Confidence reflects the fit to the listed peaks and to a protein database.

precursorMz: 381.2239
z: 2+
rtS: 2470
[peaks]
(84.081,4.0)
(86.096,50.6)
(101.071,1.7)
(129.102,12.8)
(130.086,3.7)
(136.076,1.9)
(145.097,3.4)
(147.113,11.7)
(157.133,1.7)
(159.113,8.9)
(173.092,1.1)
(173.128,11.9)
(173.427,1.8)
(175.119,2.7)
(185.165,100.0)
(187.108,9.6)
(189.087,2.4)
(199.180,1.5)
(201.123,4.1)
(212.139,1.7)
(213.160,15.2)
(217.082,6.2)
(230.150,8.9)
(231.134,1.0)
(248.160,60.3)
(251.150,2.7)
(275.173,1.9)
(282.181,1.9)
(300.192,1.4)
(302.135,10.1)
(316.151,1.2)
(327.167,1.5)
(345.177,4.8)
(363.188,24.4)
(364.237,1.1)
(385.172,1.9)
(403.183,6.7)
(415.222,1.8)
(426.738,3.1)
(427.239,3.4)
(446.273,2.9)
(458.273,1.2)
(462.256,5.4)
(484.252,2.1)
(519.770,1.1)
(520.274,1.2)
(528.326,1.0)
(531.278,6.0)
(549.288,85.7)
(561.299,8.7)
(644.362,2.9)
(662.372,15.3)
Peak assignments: 185.165 -> a2, 549.288 -> y5, 248.160 -> y2, 86.096 -> Imm-L/I, 363.188 -> y3, 662.372 -> y6, 213.160 -> b2, 129.102 -> y1-H2O, 173.128 -> int(IS-CO), 147.113 -> y1, 302.135 -> int(SVD), 187.108 -> int(SV), 159.113 -> int(SV-CO), 230.150 -> y2-H2O, 403.183 -> int(SVDT), 217.082 -> int(DT), 531.278 -> y5-H2O, 462.256 -> y4, 345.177 -> y3-H2O, 201.123 -> int(IS), 84.081 -> Imm-K-NH3, 130.086 -> y1-NH3, 644.362 -> y6-H2O, 189.087 -> int(DT-CO), 282.181 -> b3-H2O, 415.222 -> int(ISVD), 300.192 -> b3, 316.151 -> int(VDT), 231.134 -> y2-NH3
Match: VISVDTK (secure)
Modifications: none | Calculated monoisotopic mass: 760.4331 Da | Error: +0.2 ppm | Cleavages seen: 6 of 6 | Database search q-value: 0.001 | Precursor neutral mass: 760.433 Da

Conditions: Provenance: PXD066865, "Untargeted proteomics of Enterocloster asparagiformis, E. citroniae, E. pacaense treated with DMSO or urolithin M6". Sample details: material: cell lysate; treatment: vehicle (DMSO); time: 4 h. The peptides result from digestion with trypsin. MS used: Orbitrap Fusion.